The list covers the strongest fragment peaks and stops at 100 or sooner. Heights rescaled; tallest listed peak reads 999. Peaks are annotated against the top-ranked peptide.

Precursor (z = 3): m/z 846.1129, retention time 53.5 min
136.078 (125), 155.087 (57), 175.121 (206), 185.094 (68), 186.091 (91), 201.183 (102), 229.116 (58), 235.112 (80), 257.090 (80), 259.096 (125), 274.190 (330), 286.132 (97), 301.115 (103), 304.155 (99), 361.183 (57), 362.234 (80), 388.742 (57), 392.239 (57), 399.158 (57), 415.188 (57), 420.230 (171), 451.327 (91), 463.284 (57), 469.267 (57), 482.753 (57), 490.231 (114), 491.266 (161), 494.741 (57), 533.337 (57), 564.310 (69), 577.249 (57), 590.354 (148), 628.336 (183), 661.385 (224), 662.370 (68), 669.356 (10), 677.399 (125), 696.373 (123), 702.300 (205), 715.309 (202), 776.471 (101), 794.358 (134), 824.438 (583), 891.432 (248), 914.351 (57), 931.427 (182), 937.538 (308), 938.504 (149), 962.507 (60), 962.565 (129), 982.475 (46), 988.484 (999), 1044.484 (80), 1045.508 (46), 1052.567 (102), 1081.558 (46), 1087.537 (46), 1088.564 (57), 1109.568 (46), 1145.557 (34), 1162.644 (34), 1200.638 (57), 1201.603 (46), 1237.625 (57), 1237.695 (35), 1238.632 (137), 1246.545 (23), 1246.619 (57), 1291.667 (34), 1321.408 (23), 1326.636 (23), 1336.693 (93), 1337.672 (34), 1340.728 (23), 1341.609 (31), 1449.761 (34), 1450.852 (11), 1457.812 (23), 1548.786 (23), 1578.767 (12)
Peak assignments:
- imm. Y, 136.078
- y1, 175.121
- int(EV), 229.116
- y2, 274.190
- int(DGQ), 301.115
- b1, 362.234
- a2, 463.284
- y9++, 494.741
- b3, 590.354
- b4, 661.385
- b5, 824.438
- y8, 891.432
- b6, 937.538
- y9, 988.484
- b7, 1052.567
- y10, 1087.537
- b8, 1109.568
- y11, 1200.638
- b9, 1237.625
- b10, 1336.693
- b11, 1449.761
Hits: {"(itraq8)-GEVAYIDGQVLVPPGYGQDVR": "99%"}
Formula: C107[13C]7H178N29[15N]O35
Calculated monoisotopic mass: 2535.3276 Da
Mass error: -4.2 ppm
Bond coverage: 14 of 20
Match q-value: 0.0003
From protein: Multifunctional protein CAD (CAD, P27708)
Protein positions: 1790-1810
Taxon: Homo sapiens
Observed mass: 2535.317 Da
Residues whose order the peaks leave open: E2-V3, P14-D19

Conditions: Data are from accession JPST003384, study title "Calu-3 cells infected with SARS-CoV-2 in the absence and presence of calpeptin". The sample was sourced from Homo sapiens. The sample: strain: Calu-3; material: cells. The peptides come from proteins digested with trypsin. Instrument used: TripleTOF 5600.